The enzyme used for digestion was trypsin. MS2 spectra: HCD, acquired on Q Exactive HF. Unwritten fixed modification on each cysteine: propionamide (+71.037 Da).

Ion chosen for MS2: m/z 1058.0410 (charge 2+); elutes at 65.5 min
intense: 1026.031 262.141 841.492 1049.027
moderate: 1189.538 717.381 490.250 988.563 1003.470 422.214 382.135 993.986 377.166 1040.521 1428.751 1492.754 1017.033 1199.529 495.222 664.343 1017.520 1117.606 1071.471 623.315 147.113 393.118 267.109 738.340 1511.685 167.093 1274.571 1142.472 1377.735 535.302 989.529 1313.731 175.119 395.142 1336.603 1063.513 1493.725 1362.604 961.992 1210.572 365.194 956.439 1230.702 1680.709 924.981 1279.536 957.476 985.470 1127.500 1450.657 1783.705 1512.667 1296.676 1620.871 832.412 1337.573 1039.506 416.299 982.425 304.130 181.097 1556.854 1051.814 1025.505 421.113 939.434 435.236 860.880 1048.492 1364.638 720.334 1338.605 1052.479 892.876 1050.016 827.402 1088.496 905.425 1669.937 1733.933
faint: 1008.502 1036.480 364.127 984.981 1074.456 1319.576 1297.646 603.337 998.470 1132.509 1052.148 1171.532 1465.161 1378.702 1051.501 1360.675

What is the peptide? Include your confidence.
HEDLKDM(ox)LEFPAQELRK [99%]

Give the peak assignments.
- y1+, 147.113
- b2+, 267.109
- b3-H2O+, 364.127
- b3+, 382.135
- y3+, 416.299
- b4+, 495.222
- b5+, 623.315
- b6-H2O+, 720.334
- b6+, 738.340
- y7+, 841.492
- y15++, 924.981
- b16++, 984.981
- y8+, 988.563
- b8+, 998.470
- precursor-CH4SO++, 1026.031
- precursor-H2O++, 1049.027
- b9-CH4SO+, 1063.513
- y9+, 1117.606
- b9+, 1127.500
- b10-CH4SO+, 1210.572
- y10+, 1230.702
- b10+, 1274.571
- y11-CH4SO+, 1313.731
- y11-NH3+, 1360.675
- y11+, 1377.735
- y12-CH4SO+, 1428.751
- y12+, 1492.754
- y13-CH4SO+, 1556.854
- y13+, 1620.871
- y14-CH4SO+, 1669.937
- y14+, 1733.933

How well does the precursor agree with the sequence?
The m/z should be 1058.0306 in theory, so the error is +9.8 ppm.

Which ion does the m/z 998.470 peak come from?
The annotation at m/z 998.470 is b8+, which stands for the first 8 residues (HEDLKDML), charge 1+.